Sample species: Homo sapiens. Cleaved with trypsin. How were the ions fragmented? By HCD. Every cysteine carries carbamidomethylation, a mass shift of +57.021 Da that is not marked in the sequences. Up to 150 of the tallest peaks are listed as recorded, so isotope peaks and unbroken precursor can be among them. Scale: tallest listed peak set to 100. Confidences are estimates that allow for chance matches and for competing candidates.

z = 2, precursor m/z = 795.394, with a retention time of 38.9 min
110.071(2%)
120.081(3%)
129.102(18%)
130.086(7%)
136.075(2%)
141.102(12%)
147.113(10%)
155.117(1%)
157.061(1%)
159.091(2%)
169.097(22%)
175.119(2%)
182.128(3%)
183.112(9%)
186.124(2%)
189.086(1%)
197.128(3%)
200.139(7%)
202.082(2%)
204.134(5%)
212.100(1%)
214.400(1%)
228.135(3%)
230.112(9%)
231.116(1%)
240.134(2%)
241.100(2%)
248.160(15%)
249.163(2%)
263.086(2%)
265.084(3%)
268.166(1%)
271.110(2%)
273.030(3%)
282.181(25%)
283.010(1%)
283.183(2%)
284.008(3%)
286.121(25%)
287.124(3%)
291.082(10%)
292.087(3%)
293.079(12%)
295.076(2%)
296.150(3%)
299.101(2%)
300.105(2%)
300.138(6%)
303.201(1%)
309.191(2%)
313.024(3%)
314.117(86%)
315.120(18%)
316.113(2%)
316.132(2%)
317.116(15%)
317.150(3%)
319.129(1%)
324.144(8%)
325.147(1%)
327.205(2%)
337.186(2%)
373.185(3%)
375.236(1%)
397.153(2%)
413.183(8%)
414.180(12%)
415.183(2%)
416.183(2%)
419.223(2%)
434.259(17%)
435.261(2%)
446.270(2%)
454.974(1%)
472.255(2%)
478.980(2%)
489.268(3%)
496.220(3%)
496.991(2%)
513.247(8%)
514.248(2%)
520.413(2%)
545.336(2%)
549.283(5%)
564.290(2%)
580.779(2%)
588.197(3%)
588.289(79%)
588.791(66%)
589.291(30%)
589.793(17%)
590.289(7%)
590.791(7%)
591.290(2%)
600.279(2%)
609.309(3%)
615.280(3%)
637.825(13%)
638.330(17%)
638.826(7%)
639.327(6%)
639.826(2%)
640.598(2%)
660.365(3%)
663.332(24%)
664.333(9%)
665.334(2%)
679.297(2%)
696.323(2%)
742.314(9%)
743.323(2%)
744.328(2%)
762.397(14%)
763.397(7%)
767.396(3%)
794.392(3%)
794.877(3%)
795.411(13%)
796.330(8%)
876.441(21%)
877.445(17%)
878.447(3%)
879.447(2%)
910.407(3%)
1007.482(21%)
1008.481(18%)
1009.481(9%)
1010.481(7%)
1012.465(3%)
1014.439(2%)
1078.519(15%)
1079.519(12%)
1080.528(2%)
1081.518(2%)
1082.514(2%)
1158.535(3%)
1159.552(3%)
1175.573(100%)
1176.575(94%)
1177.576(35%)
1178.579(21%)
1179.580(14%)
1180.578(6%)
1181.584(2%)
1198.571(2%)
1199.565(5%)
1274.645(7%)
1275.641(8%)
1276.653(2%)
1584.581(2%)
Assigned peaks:
mz,ion
147.113,y1+
248.160,y2+
434.259,y4+
549.283,y5+
663.332,y6+
762.397,y7+
876.441,y8+
1007.482,y9+
1078.519,y10+
1175.573,y11+
588.289,y11++
1274.645,y12+
637.825,y12++
316.132,b2+
129.102,y1-H2O+
130.086,y1-NH3+
1158.535,y11-NH3+
696.323,b6-H2O+
910.407,b8-NH3+
141.102,PA-CO internal
169.097,PA internal
197.128,VP internal
268.166,VPA internal
300.138,PAM internal
414.180,PAMN internal
513.247,PAMNV internal
249.163,y2+ isotope
415.183,PAMN internal isotope
435.261,y4+ isotope
514.248,PAMNV internal isotope
588.791,y11++ isotope
589.291,y11++ 2nd isotope
589.793,y11++ 3rd isotope
638.330,y12++ isotope
638.826,y12++ 2nd isotope
639.327,y12++ 3rd isotope
664.333,y6+ isotope
665.334,y6+ 2nd isotope
763.397,y7+ isotope
877.445,y8+ isotope
878.447,y8+ 2nd isotope
879.447,y8+ 3rd isotope
1008.481,y9+ isotope
1009.481,y9+ 2nd isotope
1010.481,y9+ 3rd isotope
1079.519,y10+ isotope
1080.528,y10+ 2nd isotope
1176.575,y11+ isotope
1177.576,y11+ 2nd isotope
1178.579,y11+ 3rd isotope
1275.641,y12+ isotope
1276.653,y12+ 2nd isotope
Best hit: [Acetyl]-LCVPAMNVNDSVTK
Confidence: strong, 90%
Alternative assignments: none
Calculated monoisotopic mass: 1588.7589 Da
Share of listed intensity explained: 64%